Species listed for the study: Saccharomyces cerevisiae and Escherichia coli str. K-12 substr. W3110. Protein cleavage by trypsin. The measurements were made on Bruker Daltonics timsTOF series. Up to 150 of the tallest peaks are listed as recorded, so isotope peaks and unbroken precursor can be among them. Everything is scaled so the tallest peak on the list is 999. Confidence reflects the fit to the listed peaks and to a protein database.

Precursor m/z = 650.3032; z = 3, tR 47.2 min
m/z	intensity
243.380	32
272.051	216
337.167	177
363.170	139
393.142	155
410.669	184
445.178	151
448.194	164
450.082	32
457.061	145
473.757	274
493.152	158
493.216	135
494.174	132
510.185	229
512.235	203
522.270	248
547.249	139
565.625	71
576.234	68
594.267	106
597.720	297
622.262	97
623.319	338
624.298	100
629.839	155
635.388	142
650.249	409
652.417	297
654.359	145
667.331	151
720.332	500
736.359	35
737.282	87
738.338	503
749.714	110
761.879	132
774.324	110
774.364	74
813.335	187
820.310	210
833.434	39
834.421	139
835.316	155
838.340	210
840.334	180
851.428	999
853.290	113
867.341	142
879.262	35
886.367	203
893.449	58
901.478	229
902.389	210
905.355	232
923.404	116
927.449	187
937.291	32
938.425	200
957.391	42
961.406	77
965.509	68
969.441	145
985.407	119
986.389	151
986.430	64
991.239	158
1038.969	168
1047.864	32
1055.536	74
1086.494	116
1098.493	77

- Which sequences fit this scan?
  TPFM(+15.99)TEDFLLDTEFAR
Assignment confidence: near certain, 99%

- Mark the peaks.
  473.757: y(8)-H2O++
493.216: b(4)+
522.270: y(4)+
594.267: b(5)+
622.262: internal PFM(+15.99)TE
623.319: y(5)+
720.332: y(6)-H2O+
738.338: y(6)+
820.310: b(7)-H2O+
833.434: y(7)-H2O+
834.421: y(7)-NH3+
838.340: b(7)+
851.428: y(7)+
985.407: b(8)+
1098.493: b(9)+

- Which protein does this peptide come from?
  Uronate isomerase (uxaC, Q8XAI7, Escherichia coli), residues 2 to 17.

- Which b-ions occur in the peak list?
  b4, b5, b7, b8 and b9.

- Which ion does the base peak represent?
  The peak at m/z 851.428 belongs to y(7)+, i.e. the last 7 residues (LDTEFAR), charge 1+.